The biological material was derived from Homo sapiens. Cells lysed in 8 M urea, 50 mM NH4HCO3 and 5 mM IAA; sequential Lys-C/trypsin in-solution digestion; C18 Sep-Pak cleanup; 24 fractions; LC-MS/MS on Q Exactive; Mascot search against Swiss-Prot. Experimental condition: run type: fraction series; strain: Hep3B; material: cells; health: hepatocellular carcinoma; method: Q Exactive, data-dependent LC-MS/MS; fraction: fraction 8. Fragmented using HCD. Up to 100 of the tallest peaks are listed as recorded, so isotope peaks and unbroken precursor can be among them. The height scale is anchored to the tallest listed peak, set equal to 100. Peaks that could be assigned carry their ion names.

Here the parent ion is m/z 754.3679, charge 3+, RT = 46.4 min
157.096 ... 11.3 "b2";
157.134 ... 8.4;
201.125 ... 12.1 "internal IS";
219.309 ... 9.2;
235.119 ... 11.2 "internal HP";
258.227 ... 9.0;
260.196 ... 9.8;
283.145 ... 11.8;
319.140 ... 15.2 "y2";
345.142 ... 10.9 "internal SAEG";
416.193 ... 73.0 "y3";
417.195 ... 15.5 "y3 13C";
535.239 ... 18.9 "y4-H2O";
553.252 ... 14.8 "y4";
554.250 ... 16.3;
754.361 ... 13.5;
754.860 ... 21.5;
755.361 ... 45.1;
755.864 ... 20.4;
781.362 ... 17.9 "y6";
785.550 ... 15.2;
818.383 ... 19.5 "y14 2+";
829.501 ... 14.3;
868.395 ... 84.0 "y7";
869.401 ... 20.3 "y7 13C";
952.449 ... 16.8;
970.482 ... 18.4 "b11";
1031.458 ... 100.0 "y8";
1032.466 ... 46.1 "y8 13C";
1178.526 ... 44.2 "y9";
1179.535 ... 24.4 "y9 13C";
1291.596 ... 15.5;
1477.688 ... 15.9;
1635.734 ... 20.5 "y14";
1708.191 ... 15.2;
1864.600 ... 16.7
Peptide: VGLGDAISAEGLFYSEVHPHY
Match confidence: confident
Explained intensity: 68%
Bonds covered: 10 of 20
Source protein: ADP-dependent glucokinase (ADPGK, Q9BRR6)
Protein positions: 477-497
Taxon: Homo sapiens